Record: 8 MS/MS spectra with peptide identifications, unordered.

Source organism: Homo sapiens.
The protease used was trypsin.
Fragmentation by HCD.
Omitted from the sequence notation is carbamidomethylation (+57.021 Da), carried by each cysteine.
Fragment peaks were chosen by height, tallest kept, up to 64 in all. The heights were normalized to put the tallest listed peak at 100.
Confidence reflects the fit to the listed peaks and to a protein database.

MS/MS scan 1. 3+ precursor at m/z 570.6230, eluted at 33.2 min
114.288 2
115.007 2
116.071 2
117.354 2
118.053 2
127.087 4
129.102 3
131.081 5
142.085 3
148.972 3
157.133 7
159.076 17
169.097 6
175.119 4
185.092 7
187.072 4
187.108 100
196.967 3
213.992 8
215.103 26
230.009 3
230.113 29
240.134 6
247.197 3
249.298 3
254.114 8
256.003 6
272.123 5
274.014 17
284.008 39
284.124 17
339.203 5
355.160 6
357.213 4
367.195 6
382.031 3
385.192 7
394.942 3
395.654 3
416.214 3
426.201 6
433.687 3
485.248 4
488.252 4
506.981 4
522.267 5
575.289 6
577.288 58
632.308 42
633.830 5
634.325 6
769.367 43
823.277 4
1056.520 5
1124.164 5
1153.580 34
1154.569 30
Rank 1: N(deam)VSAAIPSSIHGSANQR (prob. 0.99)
Source protein: V-set and transmembrane domain-containing protein 2A (VSTM2A, Q8TAG5)
Residues: 175-191
Species: Homo sapiens
Annotation:
131.081	int. SA-CO
159.076	int. SA
175.119	y1
185.092	int. PS
187.108	a2
215.103	b2
230.113	int. SAA
254.114	int. PSS-H2O
272.123	int. PSS
284.124	b3-H2O
355.160	b4-H2O
385.192	y7++
426.201	b5-H2O
485.248	y9++
488.252	y4
522.267	int. PSSIH
575.289	y5
577.288	y11++
632.308	y6
633.830	y12++
769.367	y7
1056.520	y10
1153.580	y11

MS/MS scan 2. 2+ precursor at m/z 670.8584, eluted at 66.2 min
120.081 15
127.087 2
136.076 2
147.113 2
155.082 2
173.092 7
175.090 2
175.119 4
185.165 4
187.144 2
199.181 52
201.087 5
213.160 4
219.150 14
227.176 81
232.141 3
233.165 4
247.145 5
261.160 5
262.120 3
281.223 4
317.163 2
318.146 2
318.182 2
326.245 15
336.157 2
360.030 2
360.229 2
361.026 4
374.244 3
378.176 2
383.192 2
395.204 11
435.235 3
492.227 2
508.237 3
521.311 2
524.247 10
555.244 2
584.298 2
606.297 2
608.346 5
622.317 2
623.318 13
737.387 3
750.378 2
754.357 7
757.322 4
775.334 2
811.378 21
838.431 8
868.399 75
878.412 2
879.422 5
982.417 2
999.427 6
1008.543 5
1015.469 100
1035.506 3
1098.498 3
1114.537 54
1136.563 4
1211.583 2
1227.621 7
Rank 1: ILVFGGMVEYGR (prob. 0.99)
Source protein: Host cell factor 2 (HCFC2, Q9Y5Z7)
Residues: 84-95
Species: Homo sapiens
Annotation:
120.081	immonium F
136.076	immonium Y
175.119	y1
185.165	int. LV-CO
199.181	a2
213.160	int. LV
219.150	int. VF-CO
227.176	b2
232.141	y2
247.145	int. VF
262.120	int. FGG
326.245	b3
360.229	int. LVF
378.176	y3-NH3
395.204	y3
508.237	y9++
524.247	y4
623.318	y5
754.357	y6
811.378	y7
868.399	y8
1015.469	y9
1114.537	y10
1227.621	y11

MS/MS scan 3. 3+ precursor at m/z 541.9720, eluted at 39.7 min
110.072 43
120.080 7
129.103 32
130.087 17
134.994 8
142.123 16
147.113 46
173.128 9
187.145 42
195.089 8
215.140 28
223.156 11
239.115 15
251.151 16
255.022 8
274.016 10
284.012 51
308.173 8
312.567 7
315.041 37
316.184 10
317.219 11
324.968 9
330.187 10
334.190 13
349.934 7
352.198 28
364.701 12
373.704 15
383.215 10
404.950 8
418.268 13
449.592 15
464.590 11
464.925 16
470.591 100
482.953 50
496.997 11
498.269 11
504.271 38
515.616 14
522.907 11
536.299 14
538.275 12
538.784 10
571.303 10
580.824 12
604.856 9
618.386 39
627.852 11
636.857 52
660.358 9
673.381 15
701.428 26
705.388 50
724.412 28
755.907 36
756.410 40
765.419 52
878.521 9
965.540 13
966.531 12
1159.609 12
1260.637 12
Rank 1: ITHLGHSLM(ox)SLTGLK (prob. 0.99)
Source protein: Centrosomal protein of 72 kDa (CEP72, Q9P209)
Residues: 43-57
Species: Homo sapiens
Annotation:
110.072	immonium H
129.103	y1-H2O
130.087	y1-NH3
147.113	y1
187.145	a2
195.089	int. GH
215.140	b2
223.156	int. HL-CO
239.115	int. TH
251.151	int. HL
308.173	int. HLG
317.219	y3
330.187	b6++
334.190	b3-H2O
352.198	b3
364.701	b7-H2O++
373.704	b7++
383.215	y7++
418.268	y4
470.591	y13+++
536.299	parent-NH3+++
538.275	b10-H2O++
571.303	y11-H2O++
604.856	y12-CH4SO++
618.386	y6
627.852	y12-H2O++
636.857	y12++
705.388	y13++
755.907	y14++
756.410	y14++ 13C
765.419	y7
965.540	y9
1159.609	y11

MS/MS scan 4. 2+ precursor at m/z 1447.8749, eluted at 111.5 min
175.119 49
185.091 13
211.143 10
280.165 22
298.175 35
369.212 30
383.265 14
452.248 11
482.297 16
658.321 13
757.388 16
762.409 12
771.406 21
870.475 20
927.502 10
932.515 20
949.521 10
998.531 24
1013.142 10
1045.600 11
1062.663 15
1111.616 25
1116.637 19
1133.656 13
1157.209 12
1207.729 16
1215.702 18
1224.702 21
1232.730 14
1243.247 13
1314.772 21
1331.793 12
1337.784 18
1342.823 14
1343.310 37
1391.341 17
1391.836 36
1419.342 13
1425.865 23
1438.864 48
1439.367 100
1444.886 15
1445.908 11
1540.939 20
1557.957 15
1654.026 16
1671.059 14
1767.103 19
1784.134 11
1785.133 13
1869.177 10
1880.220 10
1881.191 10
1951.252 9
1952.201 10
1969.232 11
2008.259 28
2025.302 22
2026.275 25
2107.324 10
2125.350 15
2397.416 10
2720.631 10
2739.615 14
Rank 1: IPSIATGMVGALLLLLVVALGIGLFMRR (prob. 0.99)
Source protein: Epidermal growth factor receptor (EGFR, P00533)
Residues: 643-670
Species: Homo sapiens
Annotation:
175.119	y1
185.091	int. PS
211.143	b2
280.165	b3-H2O
298.175	b3
369.212	int. PSIA
383.265	int. LVVA
482.297	b5
762.409	y6-NH3
771.406	b8
870.475	b9
927.502	b10
932.515	y8-NH3
998.531	b11
1013.142	y19++
1045.600	y9-NH3
1062.663	y20++
1111.616	b12
1116.637	y10-NH3
1133.656	y10
1215.702	y11-NH3
1224.702	b13
1232.730	y11
1314.772	y12-NH3
1331.793	y12
1337.784	b14
1342.823	y26++
1391.341	y27++
1391.836	y27++ 13C
1438.864	parent-H2O++
1439.367	parent-NH3++
1444.886	y13
1540.939	y14-NH3
1557.957	y14
1654.026	y15-NH3
1671.059	y15
1767.103	y16-NH3
1784.134	y16
1785.133	y16 13C
1951.252	y18-NH3
2008.259	y19-NH3
2107.324	y20-NH3
2720.631	b27

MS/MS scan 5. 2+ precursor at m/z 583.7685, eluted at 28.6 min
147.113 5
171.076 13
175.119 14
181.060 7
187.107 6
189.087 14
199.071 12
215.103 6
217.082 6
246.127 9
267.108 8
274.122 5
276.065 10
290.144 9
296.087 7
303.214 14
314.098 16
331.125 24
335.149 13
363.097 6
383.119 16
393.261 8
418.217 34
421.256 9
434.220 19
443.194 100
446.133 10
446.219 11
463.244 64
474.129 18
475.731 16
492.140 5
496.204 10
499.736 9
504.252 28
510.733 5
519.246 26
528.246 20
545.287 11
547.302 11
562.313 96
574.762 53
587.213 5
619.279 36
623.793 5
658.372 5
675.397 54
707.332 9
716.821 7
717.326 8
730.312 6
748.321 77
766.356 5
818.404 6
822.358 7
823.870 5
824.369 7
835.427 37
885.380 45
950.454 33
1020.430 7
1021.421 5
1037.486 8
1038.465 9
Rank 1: ESDCLVCRK (prob. 0.99)
Source protein: Epidermal growth factor receptor (EGFR, P00533)
Residues: 245-253
Species: Homo sapiens
Annotation:
147.113	y1
189.087	a2
199.071	b2-H2O
217.082	b2
246.127	int. CL-CO
274.122	int. CL
276.065	int. DC
303.214	y2
314.098	b3-H2O
363.097	int. SDC
418.217	y6++
446.219	y3-NH3
463.244	y3
474.129	b4-H2O
475.731	y7++
492.140	b4
510.733	y8-NH3++
519.246	y8++
545.287	y4-NH3
562.313	y4
574.762	parent-H2O++
587.213	b5-H2O
658.372	y5-NH3
675.397	y5
818.404	y6-NH3
835.427	y6
950.454	y7
1020.430	b8
1037.486	y8

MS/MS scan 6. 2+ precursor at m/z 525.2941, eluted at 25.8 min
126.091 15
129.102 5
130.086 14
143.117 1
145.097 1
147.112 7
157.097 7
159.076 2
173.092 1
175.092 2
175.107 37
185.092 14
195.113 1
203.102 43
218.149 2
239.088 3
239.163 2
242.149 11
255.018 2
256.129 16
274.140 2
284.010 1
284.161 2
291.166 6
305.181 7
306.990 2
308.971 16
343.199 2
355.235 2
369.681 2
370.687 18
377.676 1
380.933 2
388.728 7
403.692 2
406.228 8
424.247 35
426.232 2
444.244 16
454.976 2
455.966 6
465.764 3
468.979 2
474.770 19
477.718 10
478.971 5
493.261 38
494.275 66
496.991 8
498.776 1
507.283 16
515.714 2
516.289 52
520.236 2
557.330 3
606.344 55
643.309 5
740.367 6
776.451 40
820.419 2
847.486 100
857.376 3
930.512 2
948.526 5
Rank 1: N(deam)SKLLSTSAK (prob. 0.99)
Source protein: Ubiquitin-conjugating enzyme E2 E1 (UBE2E1, P51965)
Residues: 41-50
Species: Homo sapiens
Annotation:
129.102	y1-H2O
130.086	y1-NH3
147.112	y1
218.149	y2
305.181	y3
406.228	y4
426.232	b4-H2O
444.244	b4
493.261	y5
516.289	parent-H2O++
557.330	b5
606.344	y6

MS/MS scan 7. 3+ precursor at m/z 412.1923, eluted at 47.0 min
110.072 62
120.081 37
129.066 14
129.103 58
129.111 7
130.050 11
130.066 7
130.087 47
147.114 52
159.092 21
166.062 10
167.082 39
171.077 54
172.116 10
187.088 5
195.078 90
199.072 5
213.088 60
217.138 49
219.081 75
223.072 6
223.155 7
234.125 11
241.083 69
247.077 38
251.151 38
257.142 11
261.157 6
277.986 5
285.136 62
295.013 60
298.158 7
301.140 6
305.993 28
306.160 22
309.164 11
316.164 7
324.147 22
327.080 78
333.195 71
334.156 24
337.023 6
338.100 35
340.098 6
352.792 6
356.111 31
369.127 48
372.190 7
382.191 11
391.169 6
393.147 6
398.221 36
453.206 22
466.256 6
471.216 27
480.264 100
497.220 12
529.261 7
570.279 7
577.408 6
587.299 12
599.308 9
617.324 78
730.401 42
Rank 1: EEDMIHFWK (prob. 0.99)
Source protein: NMDA receptor synaptonuclear signaling and neuronal migration factor (NSMF, Q6X4W1)
Residues: 434-442
Species: Homo sapiens
Annotation:
110.072	immonium H
120.081	immonium F
129.103	y1-H2O
130.087	y1-NH3
147.114	y1
159.092	immonium W
241.083	b2-H2O
309.164	y4++
316.164	y2-NH3
333.195	y2
356.111	b3-H2O
382.191	int. MIH
398.221	int. IHF
471.216	int. HFW
480.264	y3
497.220	int. DMIH
529.261	int. MIHF
617.324	y4
730.401	y5

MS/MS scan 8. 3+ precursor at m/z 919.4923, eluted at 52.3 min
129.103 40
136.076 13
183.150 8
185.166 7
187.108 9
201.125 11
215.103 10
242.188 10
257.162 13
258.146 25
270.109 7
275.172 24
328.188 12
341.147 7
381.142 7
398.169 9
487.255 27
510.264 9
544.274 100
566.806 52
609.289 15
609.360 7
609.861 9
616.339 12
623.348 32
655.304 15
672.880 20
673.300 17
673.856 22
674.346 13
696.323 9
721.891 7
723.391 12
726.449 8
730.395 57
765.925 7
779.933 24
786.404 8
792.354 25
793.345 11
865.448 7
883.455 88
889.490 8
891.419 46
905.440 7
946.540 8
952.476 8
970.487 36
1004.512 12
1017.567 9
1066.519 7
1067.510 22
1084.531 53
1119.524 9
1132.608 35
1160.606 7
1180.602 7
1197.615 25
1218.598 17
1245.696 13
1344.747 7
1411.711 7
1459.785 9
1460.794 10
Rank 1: (ac)-IKVTKDGYADIVDVLNSPLEGPDQK (prob. 0.85)
Annotation:
129.103	y1-H2O
136.076	immonium Y
187.108	int. VD-CO
201.125	int. VT
215.103	int. VD
257.162	y2-H2O
258.146	y2-NH3
270.109	int. GPD
275.172	y2
328.188	int. DIV
341.147	int. PDQ
398.169	int. GPDQ
487.255	y4
544.274	y5
609.289	int. PLEGPD
655.304	y6-H2O
786.404	y7
865.448	y8-H2O
883.455	y8
952.476	y9-H2O
970.487	y9
1066.519	y10-H2O
1067.510	y10-NH3
1084.531	y10
1197.615	y11
1411.711	y13